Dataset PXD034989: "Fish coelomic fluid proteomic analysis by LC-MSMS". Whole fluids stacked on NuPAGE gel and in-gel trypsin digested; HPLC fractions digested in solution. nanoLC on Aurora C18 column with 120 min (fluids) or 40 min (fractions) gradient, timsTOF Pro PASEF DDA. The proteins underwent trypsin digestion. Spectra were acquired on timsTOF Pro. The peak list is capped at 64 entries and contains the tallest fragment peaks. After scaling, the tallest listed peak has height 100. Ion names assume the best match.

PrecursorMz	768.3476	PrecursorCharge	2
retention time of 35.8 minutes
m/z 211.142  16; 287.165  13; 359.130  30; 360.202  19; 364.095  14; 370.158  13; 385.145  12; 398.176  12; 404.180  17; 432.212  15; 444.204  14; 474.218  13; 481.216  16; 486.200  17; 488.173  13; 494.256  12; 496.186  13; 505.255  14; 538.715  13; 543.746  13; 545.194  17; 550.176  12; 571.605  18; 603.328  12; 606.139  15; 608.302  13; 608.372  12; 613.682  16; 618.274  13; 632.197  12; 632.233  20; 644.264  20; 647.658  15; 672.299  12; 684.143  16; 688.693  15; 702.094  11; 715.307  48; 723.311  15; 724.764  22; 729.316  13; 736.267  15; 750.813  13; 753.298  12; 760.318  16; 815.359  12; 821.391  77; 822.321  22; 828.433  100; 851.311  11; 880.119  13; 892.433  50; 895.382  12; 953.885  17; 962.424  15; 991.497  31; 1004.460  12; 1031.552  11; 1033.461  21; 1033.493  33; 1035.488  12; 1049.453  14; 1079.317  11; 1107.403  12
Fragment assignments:
ion	m/z
y(3) +GQR	360.20
y(7)	821.39
y(8) +A	892.43
y(9) +V	991.50
b(3) +GWD	359.13
b(4) +E	488.17
b(5) +G	545.19
b(6) +V	644.26
b(7) +A	715.31
y(8)-CH4SO	828.43
Interpretation: GWDEGVAQM(ox)SVGQR (0.65)
Measured neutral mass: 1534.681 Da